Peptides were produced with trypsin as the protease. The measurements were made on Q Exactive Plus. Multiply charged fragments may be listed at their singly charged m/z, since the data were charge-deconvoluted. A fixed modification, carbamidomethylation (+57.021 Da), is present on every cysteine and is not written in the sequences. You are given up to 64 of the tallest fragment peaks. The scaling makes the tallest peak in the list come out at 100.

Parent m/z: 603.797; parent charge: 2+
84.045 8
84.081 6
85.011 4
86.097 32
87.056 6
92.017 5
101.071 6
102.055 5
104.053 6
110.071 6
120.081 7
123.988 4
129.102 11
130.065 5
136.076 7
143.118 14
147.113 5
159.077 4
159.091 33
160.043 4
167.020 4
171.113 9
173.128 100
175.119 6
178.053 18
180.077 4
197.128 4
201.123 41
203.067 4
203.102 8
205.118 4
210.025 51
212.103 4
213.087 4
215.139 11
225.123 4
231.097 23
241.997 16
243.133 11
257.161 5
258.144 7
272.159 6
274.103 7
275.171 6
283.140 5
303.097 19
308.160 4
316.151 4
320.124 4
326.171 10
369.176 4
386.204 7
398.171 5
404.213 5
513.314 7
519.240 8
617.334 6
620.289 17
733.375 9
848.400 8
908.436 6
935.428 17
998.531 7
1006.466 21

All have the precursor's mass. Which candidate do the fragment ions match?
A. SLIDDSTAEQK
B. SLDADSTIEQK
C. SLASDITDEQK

Option C: SLASDITDEQK.

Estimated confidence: confident
What each peak is: 84.045 -> imm(E-H2O), 84.081 -> imm(K-NH3), 86.097 -> imm(L/I), 101.071 -> imm(Q), 102.055 -> imm(E), 129.102 -> y1-H2O, 147.113 -> y1, 159.077 -> int AS, 173.128 -> a2, 197.128 -> int IT-H2O, 201.123 -> b2, 203.067 -> int SD, 215.139 -> int IT, 257.161 -> y2-H2O, 258.144 -> y2-NH3, 272.159 -> b3, 274.103 -> int ASD, 275.171 -> y2, 316.151 -> int SDI, 386.204 -> y3-H2O, 404.213 -> y3, 519.240 -> y4, 620.289 -> y5, 733.375 -> y6, 848.400 -> y7, 935.428 -> y8, 1006.466 -> y9